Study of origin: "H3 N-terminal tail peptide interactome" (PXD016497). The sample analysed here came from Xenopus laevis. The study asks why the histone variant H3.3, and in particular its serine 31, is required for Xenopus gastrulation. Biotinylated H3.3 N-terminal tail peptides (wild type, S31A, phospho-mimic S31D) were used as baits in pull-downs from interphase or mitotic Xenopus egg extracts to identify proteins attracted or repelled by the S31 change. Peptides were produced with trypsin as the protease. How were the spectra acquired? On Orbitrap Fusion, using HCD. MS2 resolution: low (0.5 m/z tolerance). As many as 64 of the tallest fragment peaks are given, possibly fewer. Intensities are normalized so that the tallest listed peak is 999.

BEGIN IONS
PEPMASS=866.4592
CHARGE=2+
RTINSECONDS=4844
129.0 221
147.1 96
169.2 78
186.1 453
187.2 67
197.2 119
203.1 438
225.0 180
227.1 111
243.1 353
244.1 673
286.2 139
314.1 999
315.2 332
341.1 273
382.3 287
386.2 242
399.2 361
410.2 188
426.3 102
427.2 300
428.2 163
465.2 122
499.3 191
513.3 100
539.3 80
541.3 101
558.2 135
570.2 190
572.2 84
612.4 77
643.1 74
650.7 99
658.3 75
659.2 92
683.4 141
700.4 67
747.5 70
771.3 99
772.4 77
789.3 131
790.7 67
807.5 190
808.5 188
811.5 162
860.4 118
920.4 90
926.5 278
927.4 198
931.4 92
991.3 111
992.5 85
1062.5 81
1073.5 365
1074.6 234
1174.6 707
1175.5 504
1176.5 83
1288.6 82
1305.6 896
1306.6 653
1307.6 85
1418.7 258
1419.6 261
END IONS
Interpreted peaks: {"147.1": "y1 +K", "244.1": "y2 +P", "386.2": "y4 +AA", "499.3": "y5 +L", "570.2": "y6 +A", "683.4": "y7 +L", "811.5": "y8 +Q", "926.5": "y9 +D", "1073.5": "y10 +F", "1174.6": "y11 +T", "1305.6": "y12 +M", "1418.7": "y13 +I", "129.0": "b2 +AG", "186.1": "b3 +G", "314.1": "b4 +Q", "427.2": "b5 +I", "558.2": "b6 +M", "659.2": "b7 +T", "227.1": "y2-NH3", "1288.6": "y12-NH3", "169.2": "b3-NH3", "410.2": "b5-NH3", "541.3": "b6-NH3", "789.3": "b8-NH3", "286.2": "a4", "399.2": "a5", "927.4": "y9 isotope", "1074.6": "y10 isotope", "1175.5": "y11 isotope", "1306.6": "y12 isotope", "1419.6": "y13 isotope"}
Suggested sequence: AGGQIMTFDQLALAAPK [confident, 99%]
Molecular formula: C77H126N20O23S; Theoretical neutral mass: 1730.9025 Da; Error: +0.8 ppm; Bond coverage: 14 of 16; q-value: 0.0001; Observed mass: 1730.904 Da